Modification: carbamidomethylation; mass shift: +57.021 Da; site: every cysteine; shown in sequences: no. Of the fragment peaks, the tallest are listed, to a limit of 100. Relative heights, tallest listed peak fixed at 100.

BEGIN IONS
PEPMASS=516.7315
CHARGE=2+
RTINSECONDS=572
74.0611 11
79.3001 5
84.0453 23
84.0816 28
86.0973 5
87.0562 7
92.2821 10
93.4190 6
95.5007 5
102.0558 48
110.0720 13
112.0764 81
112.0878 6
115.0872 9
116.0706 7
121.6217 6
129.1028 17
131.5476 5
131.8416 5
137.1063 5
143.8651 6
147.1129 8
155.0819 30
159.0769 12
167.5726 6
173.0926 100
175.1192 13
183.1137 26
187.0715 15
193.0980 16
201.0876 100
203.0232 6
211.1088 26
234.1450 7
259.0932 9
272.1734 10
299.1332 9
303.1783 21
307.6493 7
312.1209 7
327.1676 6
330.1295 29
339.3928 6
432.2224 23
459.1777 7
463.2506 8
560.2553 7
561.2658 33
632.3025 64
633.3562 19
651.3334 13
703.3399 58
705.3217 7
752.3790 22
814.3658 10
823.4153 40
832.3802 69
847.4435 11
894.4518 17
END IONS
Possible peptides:
1) AEEAAEEQR (confidence 0.99)
Mods: none; Theoretical neutral mass: 1031.4520 Da; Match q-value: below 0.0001; From protein: RRM domain-containing protein (FUG_LOCUS72768, A0A2H3GEQ5); Taxon: Gibberella zeae; Observed mass: 1031.448 Da
Assignments: 84.0453 imm. E-H2O; 102.0558 imm. E; 112.0878 imm. R-NH3; 173.0926 a2; 175.1192 y1; 201.0876 b2; 259.0932 internal EE; 303.1783 y2; 307.6493 y5-H2O++; 312.1209 b3-H2O; 330.1295 b3; 432.2224 y3; 561.2658 y4; 632.3025 y5; 703.3399 y6; 814.3658 y7-H2O; 832.3802 y7

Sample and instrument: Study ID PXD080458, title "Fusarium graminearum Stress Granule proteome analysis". The sample was prepared from Fusarium graminearum. Stress granule-enriched fraction separated by SDS-PAGE; bands excised and trypsin digested; EASY-nLC-1000 with PepMap C18, 90 min gradient; Q Exactive, positive mode, data-dependent top-10 HCD. Sample details: extract: stress granule-enriched fraction. Enzyme used for proteolysis: trypsin. Instrument of acquisition: Q Exactive.